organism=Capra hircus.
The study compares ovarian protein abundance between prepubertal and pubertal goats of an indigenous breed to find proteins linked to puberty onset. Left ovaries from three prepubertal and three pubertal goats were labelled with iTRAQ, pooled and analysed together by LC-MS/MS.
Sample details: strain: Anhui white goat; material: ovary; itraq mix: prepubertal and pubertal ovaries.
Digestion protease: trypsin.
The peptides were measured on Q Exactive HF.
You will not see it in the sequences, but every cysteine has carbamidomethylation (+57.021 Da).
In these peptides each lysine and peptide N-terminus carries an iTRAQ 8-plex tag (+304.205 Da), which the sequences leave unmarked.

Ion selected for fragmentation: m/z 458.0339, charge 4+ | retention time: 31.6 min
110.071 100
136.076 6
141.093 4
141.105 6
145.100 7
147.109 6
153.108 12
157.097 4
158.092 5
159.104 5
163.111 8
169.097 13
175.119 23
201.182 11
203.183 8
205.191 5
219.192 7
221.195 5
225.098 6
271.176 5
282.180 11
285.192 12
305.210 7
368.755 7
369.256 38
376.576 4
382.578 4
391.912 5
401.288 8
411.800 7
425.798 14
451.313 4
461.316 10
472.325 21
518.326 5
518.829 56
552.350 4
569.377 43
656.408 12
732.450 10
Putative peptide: KIADHSPALLR
Estimated probability: 0.99
Runners-up: n/a
Modifications: only the fixed ones | Monoisotopic mass: 1828.1144 Da | Precursor error: -4.3 ppm | Share of listed intensity explained: 75% | Cleavages seen: 9 of 10 | Stretches of unproven order: none
Peak assignments:
110.071 100 imm. H
136.076 6 ?
141.093 4 ?
141.105 6 ?
145.100 7 ?
147.109 6 ?
153.108 12 ?
157.097 4 ?
158.092 5 y1-NH3
159.104 5 ?
163.111 8 ?
169.097 13 internal-PA
175.119 23 y1
201.182 11 ?
203.183 8 ?
205.191 5 ?
219.192 7 ?
221.195 5 ?
225.098 6 internal-HS
271.176 5 y2-NH3
282.180 11 internal-PAL
285.192 12 y5²⁺
305.210 7 whole tag
368.755 7 ?
369.256 38 b1²⁺
376.576 4 ?
382.578 4 ?
391.912 5 b5³⁺
401.288 8 y3
411.800 7 ?
425.798 14 b2²⁺
451.313 4 ?
461.316 10 b3²⁺
472.325 21 y4
518.326 5 ?
518.829 56 b4²⁺
552.350 4 b10³⁺
569.377 43 y5
656.408 12 y6
732.450 10 ?